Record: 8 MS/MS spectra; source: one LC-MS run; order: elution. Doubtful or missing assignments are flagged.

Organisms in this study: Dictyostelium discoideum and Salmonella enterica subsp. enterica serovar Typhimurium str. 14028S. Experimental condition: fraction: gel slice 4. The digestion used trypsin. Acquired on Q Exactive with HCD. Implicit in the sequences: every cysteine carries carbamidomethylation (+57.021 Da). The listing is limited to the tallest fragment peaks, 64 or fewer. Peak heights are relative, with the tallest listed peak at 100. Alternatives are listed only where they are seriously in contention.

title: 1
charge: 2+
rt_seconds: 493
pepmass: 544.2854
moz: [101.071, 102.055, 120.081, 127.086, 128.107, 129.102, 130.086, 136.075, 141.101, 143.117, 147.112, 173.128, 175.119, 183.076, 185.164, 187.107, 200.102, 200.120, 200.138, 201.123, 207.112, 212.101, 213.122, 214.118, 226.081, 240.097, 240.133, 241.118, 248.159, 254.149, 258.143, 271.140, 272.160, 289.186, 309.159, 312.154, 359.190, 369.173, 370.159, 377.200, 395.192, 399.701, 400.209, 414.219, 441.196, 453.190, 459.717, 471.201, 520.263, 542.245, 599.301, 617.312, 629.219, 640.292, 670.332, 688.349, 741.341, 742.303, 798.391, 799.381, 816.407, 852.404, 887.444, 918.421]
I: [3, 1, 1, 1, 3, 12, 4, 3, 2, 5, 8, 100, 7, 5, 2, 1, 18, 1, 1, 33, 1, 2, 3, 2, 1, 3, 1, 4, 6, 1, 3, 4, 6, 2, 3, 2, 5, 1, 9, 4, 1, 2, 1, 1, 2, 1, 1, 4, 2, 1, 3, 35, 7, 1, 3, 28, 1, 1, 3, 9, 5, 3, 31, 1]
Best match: SIAQAPE[Methyl]ETK
Chance of being right: 90%
Chemical formula: C46H78N12O18
Error: +0.5 ppm
Backbone bonds with an ion: 8 of 9
What each peak is:
mz,ion
147.112,y1
248.159,y2
377.200,y3
520.263,y4
617.312,y5
309.159,y5(2+)
688.349,y6
816.407,y7
887.444,y8
201.123,b2
272.160,b3
129.102,y1-H2O
130.086,y1-NH3
359.190,y3-H2O
599.301,y5-H2O
670.332,y6-H2O
798.391,y7-H2O
799.381,y7-NH3
399.701,y7-H2O(2+)
254.149,b3-H2O
173.128,a2
200.102,int. AQ
213.122,int. PE[Methyl]-CO
241.118,int. PE[Methyl]
271.140,int. AQA
312.154,int. APE[Methyl]
370.159,int. PE[Methyl]E
441.196,int. APE[Methyl]E
101.071,Imm-Q
102.055,Imm-E

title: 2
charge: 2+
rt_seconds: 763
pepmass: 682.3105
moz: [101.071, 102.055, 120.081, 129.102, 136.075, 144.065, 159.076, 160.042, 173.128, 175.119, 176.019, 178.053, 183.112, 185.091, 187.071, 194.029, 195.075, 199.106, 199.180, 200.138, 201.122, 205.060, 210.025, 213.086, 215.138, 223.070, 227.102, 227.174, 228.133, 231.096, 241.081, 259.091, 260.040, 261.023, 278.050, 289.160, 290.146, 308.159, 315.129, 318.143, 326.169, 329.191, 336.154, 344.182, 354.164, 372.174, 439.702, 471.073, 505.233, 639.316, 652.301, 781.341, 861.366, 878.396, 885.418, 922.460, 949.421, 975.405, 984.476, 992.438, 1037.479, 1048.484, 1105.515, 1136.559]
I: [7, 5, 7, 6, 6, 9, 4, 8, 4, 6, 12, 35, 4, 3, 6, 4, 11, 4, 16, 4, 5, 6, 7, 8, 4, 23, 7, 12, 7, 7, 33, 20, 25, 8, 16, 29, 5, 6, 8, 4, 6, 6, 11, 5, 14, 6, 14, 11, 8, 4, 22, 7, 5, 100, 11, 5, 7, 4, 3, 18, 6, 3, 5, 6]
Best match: [Acetyl]-ESLNPEFTDNR
Chance of being right: 85%
Chemical formula: C57H86N16O23
Error: +0.9 ppm
Backbone bonds with an ion: 8 of 10
What each peak is:
mz,ion
175.119,y1
289.160,y2
505.233,y4
652.301,y5
781.341,y6
878.396,y7
439.702,y7(2+)
992.438,y8
1105.515,y9
259.091,b2
372.174,b3
318.143,y5-NH3(2+)
861.366,y7-NH3
975.405,y8-NH3
241.081,b2-H2O
354.164,b3-H2O
144.065,a1
231.096,a2
344.182,a3
173.128,int. SL-CO
183.112,int. SL-H2O
199.106,int. PE-CO
200.138,int. LN-CO
201.122,int. SL
227.102,int. PE
228.133,int. LN
102.055,Imm-E
120.081,Imm-F

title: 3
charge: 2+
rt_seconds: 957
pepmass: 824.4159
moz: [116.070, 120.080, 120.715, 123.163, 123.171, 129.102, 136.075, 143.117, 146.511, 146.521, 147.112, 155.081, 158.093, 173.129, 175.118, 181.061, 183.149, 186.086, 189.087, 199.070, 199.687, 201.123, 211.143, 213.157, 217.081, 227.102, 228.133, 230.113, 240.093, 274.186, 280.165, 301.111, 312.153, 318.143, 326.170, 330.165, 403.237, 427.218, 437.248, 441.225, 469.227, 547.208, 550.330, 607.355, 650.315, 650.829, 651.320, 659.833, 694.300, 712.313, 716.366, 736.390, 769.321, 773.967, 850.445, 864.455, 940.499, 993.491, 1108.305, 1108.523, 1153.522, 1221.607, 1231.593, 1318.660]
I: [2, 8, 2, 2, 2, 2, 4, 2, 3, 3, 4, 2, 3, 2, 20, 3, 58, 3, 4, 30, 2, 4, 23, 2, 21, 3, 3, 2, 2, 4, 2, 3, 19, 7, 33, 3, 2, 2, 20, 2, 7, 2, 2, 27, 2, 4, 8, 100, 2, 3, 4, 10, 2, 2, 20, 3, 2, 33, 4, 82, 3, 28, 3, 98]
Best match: ESIPLDE[Methyl]NEGIYVR
Chance of being right: 90%
Chemical formula: C72H114N18O26
Error: +1.3 ppm
Backbone bonds with an ion: 12 of 13
What each peak is:
mz,ion
175.118,y1
274.186,y2
437.248,y3
550.330,y4
607.355,y5
736.390,y6
850.445,y7
993.491,y8
1108.523,y9
1221.607,y10
1318.660,y11
659.833,y11(2+)
217.081,b2
330.165,b3
427.218,b4
158.093,y1-NH3
650.829,y11-H2O(2+)
651.320,y11-NH3(2+)
199.070,b2-H2O
312.153,b3-H2O
189.087,a2
173.129,int. SI-CO
183.149,int. IP-CO
201.123,int. SI
211.143,int. IP
301.111,int. NEG
326.170,int. PLD
469.227,int. PLDE[Methyl]
712.313,int. PLDE[Methyl]NE
136.075,Imm-Y

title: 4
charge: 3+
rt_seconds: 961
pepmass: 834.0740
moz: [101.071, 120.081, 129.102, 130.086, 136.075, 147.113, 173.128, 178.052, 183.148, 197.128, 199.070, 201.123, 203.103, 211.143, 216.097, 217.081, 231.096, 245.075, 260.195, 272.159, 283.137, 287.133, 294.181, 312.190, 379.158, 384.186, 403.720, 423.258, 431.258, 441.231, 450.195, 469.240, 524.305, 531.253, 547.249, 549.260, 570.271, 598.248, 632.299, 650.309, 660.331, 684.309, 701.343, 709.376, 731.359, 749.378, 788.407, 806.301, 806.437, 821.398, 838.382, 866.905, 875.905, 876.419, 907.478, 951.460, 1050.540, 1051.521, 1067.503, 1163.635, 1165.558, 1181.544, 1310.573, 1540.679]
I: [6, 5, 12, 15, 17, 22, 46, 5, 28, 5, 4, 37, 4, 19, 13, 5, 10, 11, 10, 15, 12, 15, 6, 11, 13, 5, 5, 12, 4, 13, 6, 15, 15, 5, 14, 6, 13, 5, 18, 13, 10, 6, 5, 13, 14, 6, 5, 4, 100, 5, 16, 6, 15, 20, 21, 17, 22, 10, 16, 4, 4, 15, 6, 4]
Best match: SIASQYVPITEENCTPGQTYIK isolated at M+1
Chance of being right: 99%
Chemical formula: C109H171N27O38S
Backbone bonds with an ion: 15 of 21
What each peak is:
mz,ion
147.113,y1
260.195,y2
423.258,y3
524.305,y4
709.376,y6
806.437,y7
403.720,y7(2+)
907.478,y8
1067.503,y9
1181.544,y10
1310.573,y11
1540.679,y13
875.905,y15(2+)
201.123,b2
272.159,b3
650.309,b6
749.378,b7
129.102,y1-H2O
130.086,y1-NH3
866.905,y15-H2O(2+)
469.240,b5-H2O
632.299,b6-H2O
731.359,b7-H2O
173.128,a2
183.148,int. PI-CO
197.128,int. VP
203.103,int. TE-CO
211.143,int. PI
216.097,int. SQ
231.096,int. TE
283.137,int. PGQ
287.133,int. ASQ
294.181,int. PIT-H2O
312.190,int. PIT
379.158,int. SQY
384.186,int. TPGQ
441.231,int. PITE
450.195,int. ASQY
547.249,int. PGQTY
570.271,int. PITEE
660.331,int. PGQTYI
101.071,Imm-Q
136.075,Imm-Y

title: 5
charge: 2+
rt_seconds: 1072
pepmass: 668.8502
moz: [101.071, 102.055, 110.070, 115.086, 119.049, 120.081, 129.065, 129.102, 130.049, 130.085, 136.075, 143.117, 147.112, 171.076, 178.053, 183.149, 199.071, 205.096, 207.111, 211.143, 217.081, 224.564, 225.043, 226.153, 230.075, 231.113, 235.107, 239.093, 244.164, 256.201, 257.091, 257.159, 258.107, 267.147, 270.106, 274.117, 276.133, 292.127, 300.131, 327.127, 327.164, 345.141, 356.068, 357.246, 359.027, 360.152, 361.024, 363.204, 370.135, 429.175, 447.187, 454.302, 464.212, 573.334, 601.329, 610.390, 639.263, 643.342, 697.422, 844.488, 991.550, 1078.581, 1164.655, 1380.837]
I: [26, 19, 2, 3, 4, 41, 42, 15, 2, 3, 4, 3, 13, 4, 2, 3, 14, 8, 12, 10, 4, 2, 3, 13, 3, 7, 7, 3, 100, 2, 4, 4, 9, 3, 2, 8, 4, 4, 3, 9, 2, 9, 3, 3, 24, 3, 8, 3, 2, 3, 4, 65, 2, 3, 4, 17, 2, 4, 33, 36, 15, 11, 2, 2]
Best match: GAESFFSGVPLPK isolated at M+1
Chance of being right: 99%
Chemical formula: C63H94N14O18
Backbone bonds with an ion: 10 of 12
What each peak is:
mz,ion
147.112,y1
244.164,y2
357.246,y3
454.302,y4
610.390,y6
697.422,y7
844.488,y8
991.550,y9
1078.581,y10
129.065,b2
258.107,b3
345.141,b4
129.102,y1-H2O
130.085,y1-NH3
226.153,y2-H2O
327.127,b4-H2O
101.071,a2
183.149,int. PL-CO
199.071,int. ES-H2O
207.111,int. SF-CO
211.143,int. PL
217.081,int. ES
235.107,int. SF
274.117,int. FSG-H2O
292.127,int. FSG
102.055,Imm-E
120.081,Imm-F

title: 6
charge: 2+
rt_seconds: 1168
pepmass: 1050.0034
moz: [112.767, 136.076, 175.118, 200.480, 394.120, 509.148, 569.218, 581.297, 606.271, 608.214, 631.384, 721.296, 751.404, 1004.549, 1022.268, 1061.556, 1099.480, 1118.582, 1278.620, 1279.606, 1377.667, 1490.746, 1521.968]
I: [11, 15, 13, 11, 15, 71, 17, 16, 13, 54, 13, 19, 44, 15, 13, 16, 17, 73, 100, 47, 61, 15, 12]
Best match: DDYDVIVCGGGPVGLATAYR isolated at M+1
Chance of being right: 99%
Chemical formula: C91H140N24O31S
Backbone bonds with an ion: 11 of 19
What each peak is:
mz,ion
175.118,y1
581.297,y5
751.404,y7
1004.549,y10
1061.556,y11
1118.582,y12
1278.620,y13
1377.667,y14
1490.746,y15
394.120,b3
509.148,b4
608.214,b5
721.296,b6
136.076,Imm-Y

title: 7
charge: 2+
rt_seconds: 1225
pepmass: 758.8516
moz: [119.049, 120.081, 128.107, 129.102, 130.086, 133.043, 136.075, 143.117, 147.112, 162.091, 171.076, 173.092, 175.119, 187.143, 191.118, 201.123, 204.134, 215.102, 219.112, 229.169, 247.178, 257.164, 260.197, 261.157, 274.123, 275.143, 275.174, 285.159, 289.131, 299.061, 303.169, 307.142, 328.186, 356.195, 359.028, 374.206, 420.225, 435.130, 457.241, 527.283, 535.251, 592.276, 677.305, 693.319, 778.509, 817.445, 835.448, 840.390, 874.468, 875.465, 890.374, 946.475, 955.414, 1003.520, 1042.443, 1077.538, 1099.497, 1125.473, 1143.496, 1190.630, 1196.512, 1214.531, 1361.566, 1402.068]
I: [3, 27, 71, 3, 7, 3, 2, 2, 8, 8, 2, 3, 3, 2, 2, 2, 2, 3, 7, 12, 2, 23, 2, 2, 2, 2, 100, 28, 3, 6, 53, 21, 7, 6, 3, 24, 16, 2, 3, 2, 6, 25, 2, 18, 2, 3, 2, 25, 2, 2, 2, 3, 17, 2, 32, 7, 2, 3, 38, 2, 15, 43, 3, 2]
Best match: [Acetyl]-LFATSDFTGDLCK
Chance of being right: 45%
What each peak is:
mz,ion
147.112,y1
307.142,y2
420.225,y3
535.251,y4
592.276,y5
693.319,y6
840.390,y7
955.414,y8
1042.443,y9
1143.496,y10
1214.531,y11
303.169,b2
374.206,b3
677.305,b6
129.102,y1-H2O
130.086,y1-NH3
289.131,y2-H2O
1125.473,y10-H2O
1196.512,y11-H2O
285.159,b2-H2O
356.195,b3-H2O
457.241,b4-H2O
128.107,a1
275.174,a2
173.092,int. AT
191.118,int. FA-CO
219.112,int. FA
274.123,int. LC
120.081,Imm-F
133.043,Imm-C(cam)

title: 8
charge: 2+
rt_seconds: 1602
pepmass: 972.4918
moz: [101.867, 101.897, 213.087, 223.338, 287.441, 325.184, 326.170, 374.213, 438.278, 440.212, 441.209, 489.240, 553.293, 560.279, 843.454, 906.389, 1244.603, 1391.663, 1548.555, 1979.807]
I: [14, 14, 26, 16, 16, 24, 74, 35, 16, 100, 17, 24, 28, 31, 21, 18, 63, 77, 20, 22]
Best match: [Formyl]-SPLNLFDTANGLIADAQR
Chance of being right: 85%
Also possible: S[Formyl]PLNLFDTANGLIADAQR (prob. 5%)
Localization is not certain.
Chemical formula: C84H134N24O29
Error: -3.0 ppm
Backbone bonds with an ion: 8 of 17
What each peak is for the leading candidate:
mz,ion
374.213,y3
489.240,y4
560.279,y5
1244.603,y12
213.087,b2
326.170,b3
440.212,b4
553.293,b5
325.184,int. PLN